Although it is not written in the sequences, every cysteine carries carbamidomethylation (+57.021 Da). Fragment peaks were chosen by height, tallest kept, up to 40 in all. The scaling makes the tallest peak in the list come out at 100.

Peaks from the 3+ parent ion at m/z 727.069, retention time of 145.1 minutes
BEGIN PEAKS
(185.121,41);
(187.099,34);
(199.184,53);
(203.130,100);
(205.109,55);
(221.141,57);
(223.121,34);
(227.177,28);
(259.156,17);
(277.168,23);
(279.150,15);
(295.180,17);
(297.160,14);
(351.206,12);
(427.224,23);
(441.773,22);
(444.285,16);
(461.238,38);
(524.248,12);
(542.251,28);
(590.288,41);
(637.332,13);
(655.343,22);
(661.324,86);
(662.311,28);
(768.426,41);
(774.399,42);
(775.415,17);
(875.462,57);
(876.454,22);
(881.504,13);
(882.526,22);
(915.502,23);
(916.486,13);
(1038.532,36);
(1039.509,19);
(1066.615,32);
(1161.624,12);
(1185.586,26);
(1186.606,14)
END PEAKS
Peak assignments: y4 = 461.238, y5 +E = 590.288, y6 +A = 661.324, y7 +I = 774.399, y8 +T = 875.462, y9 +Y = 1038.532, y10 +F = 1185.586, b2 +LL = 227.177, b7 = 768.426, b8 +L = 881.504, y15-NH3++ = 876.454, a2 = 199.184, internal-PSLE = 427.224, internal-PSLED = 542.251
Candidate: LLPSLEDLLFYTIAEGQEK [99%]
Mods: none
Molecular formula: C101H159N21O32
Monoisotopic mass: 2178.1460 Da
Bond coverage: 10 of 18
Species: Homo sapiens
Measured neutral mass: 2178.185 Da
Peptide ends: one end was not made by the enzyme

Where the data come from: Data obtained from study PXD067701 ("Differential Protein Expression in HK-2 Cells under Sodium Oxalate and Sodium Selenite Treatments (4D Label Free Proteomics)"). Derived from Homo sapiens. Sample conditions: strain: HK-2; material: cells; treatment: sodium oxalate. The protease here was trypsin. Acquisition details: instrument Q Exactive, fragmentation HCD.